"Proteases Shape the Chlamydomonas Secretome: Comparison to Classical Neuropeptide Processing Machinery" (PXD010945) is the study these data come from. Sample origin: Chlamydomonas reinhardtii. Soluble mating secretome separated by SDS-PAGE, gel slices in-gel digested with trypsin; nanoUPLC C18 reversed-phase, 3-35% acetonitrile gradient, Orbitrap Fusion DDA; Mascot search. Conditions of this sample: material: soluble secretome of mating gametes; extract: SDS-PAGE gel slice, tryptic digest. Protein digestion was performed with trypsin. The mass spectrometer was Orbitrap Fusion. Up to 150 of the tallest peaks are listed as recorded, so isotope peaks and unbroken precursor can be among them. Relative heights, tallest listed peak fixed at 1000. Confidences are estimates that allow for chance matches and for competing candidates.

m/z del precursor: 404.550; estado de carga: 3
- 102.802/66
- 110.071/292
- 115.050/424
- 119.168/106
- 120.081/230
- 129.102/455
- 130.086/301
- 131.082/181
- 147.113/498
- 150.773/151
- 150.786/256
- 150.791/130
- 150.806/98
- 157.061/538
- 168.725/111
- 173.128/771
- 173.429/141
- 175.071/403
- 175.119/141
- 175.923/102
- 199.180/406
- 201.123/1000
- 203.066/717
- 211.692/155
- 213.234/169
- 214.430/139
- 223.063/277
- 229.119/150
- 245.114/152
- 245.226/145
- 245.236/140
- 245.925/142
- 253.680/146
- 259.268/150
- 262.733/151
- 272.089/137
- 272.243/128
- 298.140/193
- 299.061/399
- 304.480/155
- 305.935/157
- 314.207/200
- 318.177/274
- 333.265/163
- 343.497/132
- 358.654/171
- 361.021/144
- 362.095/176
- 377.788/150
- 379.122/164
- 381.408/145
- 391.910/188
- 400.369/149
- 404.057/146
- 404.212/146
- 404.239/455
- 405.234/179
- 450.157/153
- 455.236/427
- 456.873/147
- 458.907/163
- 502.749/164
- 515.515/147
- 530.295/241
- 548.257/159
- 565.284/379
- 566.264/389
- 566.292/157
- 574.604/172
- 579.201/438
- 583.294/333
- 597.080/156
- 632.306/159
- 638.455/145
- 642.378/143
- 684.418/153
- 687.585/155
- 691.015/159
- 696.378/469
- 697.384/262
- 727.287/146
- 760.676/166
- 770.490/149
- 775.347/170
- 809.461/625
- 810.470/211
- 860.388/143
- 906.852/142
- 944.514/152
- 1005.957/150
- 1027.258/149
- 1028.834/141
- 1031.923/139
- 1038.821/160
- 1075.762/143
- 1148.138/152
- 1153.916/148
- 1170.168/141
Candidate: SDSLLIQHGNK (99%)
Modifications: none; Monoisotopic mass: 1210.6306 Da; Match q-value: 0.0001; Protein: Uncharacterized protein (CHLRE_17g745297v5, A0A2K3CS10); Precursor neutral mass: 1210.628 Da; Order taken from the database: S1-D2, S3-L4
Peak annotations: y1 +K at 147.113; y2^2 +N at 131.082; y3 +G at 318.177; y4 +H at 455.236; y5 +Q at 583.294; y6 +I at 696.378; y7 +L at 809.461; b2 +SD at 203.066; y1-18 at 129.102; y1-17 at 130.086; y5-17 at 566.264; b3-18 at 272.089; a2 at 175.071; internal SLL at 314.207; immonium H at 110.071; y6 isotope at 697.384; y7 isotope at 810.470